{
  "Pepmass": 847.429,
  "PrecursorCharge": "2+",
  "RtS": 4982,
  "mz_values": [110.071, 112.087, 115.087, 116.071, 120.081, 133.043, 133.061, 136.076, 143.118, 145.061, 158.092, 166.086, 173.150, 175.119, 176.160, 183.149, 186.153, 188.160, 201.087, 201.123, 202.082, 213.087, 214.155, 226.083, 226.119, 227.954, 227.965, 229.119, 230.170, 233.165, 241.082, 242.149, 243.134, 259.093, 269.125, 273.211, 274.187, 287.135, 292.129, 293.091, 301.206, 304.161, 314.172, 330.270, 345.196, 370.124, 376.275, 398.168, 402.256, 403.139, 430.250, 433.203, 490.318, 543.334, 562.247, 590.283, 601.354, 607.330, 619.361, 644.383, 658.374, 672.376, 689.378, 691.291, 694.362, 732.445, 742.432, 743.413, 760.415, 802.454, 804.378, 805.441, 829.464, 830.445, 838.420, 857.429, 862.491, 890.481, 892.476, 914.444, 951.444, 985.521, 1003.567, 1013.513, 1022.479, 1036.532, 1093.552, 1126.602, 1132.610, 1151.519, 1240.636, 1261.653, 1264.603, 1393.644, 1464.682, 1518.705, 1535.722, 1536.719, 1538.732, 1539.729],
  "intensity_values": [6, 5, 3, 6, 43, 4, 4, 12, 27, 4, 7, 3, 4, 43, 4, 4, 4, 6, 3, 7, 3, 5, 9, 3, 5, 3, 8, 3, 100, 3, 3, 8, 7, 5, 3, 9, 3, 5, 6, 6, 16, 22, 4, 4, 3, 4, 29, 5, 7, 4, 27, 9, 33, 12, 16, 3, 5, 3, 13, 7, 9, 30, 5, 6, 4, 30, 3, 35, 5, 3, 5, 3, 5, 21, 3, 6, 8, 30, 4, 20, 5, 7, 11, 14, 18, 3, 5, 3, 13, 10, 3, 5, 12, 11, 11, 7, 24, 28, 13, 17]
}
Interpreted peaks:
mz,ion
175.119,y1
304.161,y2
433.203,y3
562.247,y4
691.291,y5
804.378,y6
951.444,y7
1022.479,y8
1151.519,y9
1264.603,y10
1393.644,y11
301.206,b1
430.250,b2
543.334,b3
672.376,b4
743.413,b5
890.481,b6
1003.567,b7
1132.610,b8
1261.653,b9
158.092,y1-NH3
287.135,y2-NH3
273.211,a1
402.256,a2
644.383,a4
862.491,a6
838.420,precursor-H2O^2+
314.172,internal-LEA
112.087,imm R-NH3
120.081,imm F
230.170,intact tag
Leading candidate: [TMT6plex]-AELEAFLEEEER (confidence 99%)
Molecular formula: C71[13C]4H117N16[15N]O27 | Theoretical neutral mass: 1692.8409 Da | Share of listed intensity explained: 50% | Bond coverage: 11 of 11 | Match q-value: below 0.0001 | Protein's organism: Drosophila melanogaster | Neutral mass: 1692.843 Da

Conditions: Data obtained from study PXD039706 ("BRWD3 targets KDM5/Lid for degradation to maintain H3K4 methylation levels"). The material is from Drosophila melanogaster. Sample conditions: material: embryos; time: 18-24 h after egg laying; extract: anti-HA immunoprecipitation; mixed conditions: BRWD3-HA IP and Oregon-R control IP, 3 replicates each. Digested with trypsin. Instrument: Orbitrap Fusion; fragmentation: HCD.